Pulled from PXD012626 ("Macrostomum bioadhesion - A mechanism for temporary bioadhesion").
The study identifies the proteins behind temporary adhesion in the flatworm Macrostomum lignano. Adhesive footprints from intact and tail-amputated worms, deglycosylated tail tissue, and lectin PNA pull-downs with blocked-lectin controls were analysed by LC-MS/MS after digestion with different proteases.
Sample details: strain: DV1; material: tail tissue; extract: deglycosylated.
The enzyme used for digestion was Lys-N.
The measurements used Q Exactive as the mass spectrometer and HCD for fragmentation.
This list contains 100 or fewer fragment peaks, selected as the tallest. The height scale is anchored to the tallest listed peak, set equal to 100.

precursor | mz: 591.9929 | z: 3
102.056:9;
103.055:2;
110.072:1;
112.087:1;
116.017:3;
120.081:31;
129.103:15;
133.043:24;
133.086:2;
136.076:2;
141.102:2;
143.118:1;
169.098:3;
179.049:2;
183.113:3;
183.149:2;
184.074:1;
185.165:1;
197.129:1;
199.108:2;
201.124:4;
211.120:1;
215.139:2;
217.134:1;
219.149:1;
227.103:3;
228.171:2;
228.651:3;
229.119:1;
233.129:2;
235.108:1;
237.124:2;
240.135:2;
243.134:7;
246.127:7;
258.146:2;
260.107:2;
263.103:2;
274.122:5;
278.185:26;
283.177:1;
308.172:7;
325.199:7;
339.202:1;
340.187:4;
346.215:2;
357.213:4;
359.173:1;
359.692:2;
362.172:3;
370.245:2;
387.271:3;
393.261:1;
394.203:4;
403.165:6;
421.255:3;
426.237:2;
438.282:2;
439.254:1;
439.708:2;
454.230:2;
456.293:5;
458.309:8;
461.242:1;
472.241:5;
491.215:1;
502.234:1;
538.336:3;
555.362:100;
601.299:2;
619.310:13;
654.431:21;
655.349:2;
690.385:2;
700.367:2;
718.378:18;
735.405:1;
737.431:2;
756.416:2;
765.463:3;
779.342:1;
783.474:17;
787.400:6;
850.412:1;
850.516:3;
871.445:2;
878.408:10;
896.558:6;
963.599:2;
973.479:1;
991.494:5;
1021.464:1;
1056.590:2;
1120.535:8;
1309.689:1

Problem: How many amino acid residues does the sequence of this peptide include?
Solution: A total of 15 residues.

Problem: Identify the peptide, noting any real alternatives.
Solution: KEVDFVC[Carbamidomethyl]LEVPARLV (99%)

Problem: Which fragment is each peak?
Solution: 102.056 = imm E, 112.087 = imm R-NH3, 120.081 = imm F, 133.043 = imm C(cam), 141.102 = internal PA-CO, 169.098 = internal PA, 197.129 = internal VP, 201.124 = internal EV-CO, 215.139 = internal LE-CO, 229.119 = internal EV, 235.108 = internal DF-CO, 240.135 = b2-H2O, 243.134 = internal LE, 246.127 = internal C[Carbamidomethyl]L-CO, 258.146 = b2, 260.107 = internal VC[Carbamidomethyl], 263.103 = internal DF, 274.122 = internal C[Carbamidomethyl]L, 278.185 = y5^2, 325.199 = internal PAR, 339.202 = b3-H2O, 340.187 = b3-NH3, 357.213 = b3, 359.692 = b6^2, 362.172 = internal VDF, 370.245 = y3-NH3, 387.271 = y3, 403.165 = internal C[Carbamidomethyl]LE, 438.282 = internal PARL, 439.254 = internal LEVP, 439.708 = b7^2, 454.230 = b4-H2O, 458.309 = y4, 461.242 = internal VDFV, 472.241 = b4, 491.215 = internal EVDF, 502.234 = internal VC[Carbamidomethyl]LE, 538.336 = y5-NH3, 555.362 = y5, 601.299 = b5-H2O, 619.310 = b5, 654.431 = y6, 690.385 = a6, 700.367 = b6-H2O, 718.378 = b6, 765.463 = y7-H2O, 783.474 = y7, 850.412 = a7, 878.408 = b7, 896.558 = y8, 973.479 = b8-H2O, 991.494 = b8, 1056.590 = y9, 1120.535 = b9

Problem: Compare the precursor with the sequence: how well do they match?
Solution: The expected m/z is 591.9904, making the error +4.2 ppm.

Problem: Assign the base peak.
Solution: m/z 555.362 is labelled y5, which refers to the last 5 residues (PARLV), charge 1+.

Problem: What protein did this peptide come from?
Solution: DNA-directed DNA polymerase (A0A1I8JFS8), residues 1430 to 1444 (shared; other genes: 2).